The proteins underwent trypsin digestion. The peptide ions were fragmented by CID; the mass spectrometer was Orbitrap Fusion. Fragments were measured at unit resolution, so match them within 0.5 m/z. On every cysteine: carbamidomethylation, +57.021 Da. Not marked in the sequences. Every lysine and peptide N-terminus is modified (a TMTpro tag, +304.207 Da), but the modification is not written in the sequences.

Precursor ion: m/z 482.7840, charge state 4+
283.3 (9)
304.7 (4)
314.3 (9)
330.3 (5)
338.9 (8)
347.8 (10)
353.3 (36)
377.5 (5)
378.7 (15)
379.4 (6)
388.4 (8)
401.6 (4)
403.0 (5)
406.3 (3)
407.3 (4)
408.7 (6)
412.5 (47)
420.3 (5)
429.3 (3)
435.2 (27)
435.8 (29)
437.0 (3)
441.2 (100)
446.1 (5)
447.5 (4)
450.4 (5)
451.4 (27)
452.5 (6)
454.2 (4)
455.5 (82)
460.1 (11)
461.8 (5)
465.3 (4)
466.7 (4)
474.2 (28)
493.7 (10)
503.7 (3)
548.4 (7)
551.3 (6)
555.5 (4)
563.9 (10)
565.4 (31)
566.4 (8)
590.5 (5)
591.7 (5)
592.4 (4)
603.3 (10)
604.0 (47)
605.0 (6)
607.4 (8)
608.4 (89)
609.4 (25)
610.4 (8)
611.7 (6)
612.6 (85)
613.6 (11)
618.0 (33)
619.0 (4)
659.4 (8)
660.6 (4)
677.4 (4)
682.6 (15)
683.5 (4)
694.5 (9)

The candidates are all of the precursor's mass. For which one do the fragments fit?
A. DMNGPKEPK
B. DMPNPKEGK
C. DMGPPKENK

Answer: C
A count of matched b and y ions gives 11 for A, 5 for B and 17 for C.

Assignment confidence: high, 99%
Ions assigned: {"283.3": "y2++", "347.8": "y3++", "353.3": "b4++", "420.3": "b1", "441.2": "y6+++", "451.4": "y1", "452.5": "y1 isotope", "460.1": "y7+++", "551.3": "b2", "563.9": "y4++", "565.4": "y2", "566.4": "y2 isotope", "608.4": "b3", "609.4": "b3 isotope", "612.6": "y5++", "618.0": "b6++", "682.6": "b7++", "694.5": "y3"}